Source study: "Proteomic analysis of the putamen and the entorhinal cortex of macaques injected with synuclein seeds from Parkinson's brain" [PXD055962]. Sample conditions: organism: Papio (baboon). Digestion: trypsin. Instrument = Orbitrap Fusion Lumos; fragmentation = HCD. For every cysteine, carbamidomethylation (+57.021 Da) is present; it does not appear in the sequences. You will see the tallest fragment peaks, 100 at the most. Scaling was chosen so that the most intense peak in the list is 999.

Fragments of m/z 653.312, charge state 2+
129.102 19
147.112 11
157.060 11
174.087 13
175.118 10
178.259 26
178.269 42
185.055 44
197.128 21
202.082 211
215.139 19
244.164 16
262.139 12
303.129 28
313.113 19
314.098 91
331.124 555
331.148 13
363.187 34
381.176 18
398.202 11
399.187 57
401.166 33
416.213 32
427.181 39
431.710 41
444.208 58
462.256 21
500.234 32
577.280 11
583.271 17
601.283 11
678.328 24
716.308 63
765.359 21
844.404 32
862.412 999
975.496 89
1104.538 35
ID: SNEIPSTDVTDK
Est. probability: 0.99
PTMs: none | Chemical formula: C53H88N14O24 | Calculated monoisotopic mass: 1304.6096 Da | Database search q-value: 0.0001 | Source protein: Tyrosine-protein kinase receptor (NTRK2, A0A2I3MH64) | Location: 414-425 | Observed mass: 1304.609 Da
Ion assignments: y1-H2O = 129.10 | y1 = 147.11 | a2 = 174.09 | b2-NH3 = 185.06 | b2 = 202.08 | y2 = 262.14 | a3 = 303.13 | b3-H2O = 313.11 | b3-NH3 = 314.10 | b3 = 331.12 | y3 = 363.19 | internal-PSTD = 401.17 | a4 = 416.21 | b4-NH3 = 427.18 | y8 2+ = 431.71 | b4 = 444.21 | y4 = 462.26 | internal-PSTDV = 500.23 | y5 = 577.28 | y11-NH3 2+ = 601.28 | y6 = 678.33 | y7 = 765.36 | y8-H2O = 844.40 | y8 = 862.41 | y9 = 975.50 | y10 = 1104.54